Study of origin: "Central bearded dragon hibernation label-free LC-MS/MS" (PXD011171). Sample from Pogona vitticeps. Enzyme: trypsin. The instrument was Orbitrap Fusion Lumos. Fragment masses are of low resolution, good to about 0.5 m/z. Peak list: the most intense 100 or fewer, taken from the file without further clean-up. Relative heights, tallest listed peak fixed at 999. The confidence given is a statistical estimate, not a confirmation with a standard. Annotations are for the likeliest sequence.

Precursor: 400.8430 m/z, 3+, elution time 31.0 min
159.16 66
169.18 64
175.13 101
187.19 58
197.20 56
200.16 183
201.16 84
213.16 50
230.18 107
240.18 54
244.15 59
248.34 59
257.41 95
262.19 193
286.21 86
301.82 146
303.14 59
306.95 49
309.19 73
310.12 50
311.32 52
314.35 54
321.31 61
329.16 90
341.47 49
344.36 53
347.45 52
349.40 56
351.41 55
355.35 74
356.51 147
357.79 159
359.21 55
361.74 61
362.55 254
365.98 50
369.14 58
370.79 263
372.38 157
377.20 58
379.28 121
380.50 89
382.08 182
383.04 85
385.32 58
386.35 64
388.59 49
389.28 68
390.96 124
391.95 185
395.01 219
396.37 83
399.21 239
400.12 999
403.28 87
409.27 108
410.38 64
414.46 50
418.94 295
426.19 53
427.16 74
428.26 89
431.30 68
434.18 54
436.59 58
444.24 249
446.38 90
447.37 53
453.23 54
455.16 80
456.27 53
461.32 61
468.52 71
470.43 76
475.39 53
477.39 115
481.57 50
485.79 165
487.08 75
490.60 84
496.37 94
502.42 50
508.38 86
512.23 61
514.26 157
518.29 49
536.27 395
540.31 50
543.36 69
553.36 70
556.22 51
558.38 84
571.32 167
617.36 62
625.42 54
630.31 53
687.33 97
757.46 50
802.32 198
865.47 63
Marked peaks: y1+ +R at 175.13, y2+ +S at 262.19, y3++ +H at 200.16, y4+ +D at 514.26, y5+ +G at 571.32, y5++ at 286.21, y6+ +W at 757.46, y6++ at 379.28, y9++ +GRD at 543.36, y9+++ at 362.55, b3+ +DGR at 329.16, b4+ +D at 444.24, b5+ +W at 630.31, b6+ +G at 687.33, b6++ at 344.36, b7+ +D at 802.32, b8++ +H at 470.43, y2-H2O+ at 244.15, b4-H2O+ at 426.19, b4-NH3+ at 427.16, parent-H2O+++ at 395.01, W immonium at 159.16
Assignment: DGRDWGDHSR (prob. 0.99)
Formula: C48H69N19O18; Calculated mass: 1199.5068 Da; Bond coverage: 8 of 9